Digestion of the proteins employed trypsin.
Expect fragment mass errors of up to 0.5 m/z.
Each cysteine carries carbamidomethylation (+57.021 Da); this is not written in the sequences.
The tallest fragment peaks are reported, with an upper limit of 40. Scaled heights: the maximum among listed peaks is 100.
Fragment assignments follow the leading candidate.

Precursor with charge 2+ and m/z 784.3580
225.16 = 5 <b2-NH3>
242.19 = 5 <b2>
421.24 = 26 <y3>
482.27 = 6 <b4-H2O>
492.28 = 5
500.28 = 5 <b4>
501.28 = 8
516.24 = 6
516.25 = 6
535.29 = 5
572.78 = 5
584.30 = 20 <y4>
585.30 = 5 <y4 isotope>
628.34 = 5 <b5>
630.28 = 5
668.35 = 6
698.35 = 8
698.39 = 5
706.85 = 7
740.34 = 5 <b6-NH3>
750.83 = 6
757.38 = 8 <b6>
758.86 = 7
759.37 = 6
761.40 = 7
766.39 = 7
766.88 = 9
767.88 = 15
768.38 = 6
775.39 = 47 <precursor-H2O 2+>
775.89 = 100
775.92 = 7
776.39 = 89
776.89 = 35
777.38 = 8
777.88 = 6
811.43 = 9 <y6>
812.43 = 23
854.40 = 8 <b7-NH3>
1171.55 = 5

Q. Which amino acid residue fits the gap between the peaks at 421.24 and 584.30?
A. Gap: 163.06 | Match: tyrosine (Y) | Residue mass: 163.06

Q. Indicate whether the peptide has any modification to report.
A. None.

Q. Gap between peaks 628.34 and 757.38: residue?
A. The residue mass of glutamate (E) is 129.04, which matches the gap of 129.04.

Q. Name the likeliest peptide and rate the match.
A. QIEEQENLYHQH (firm)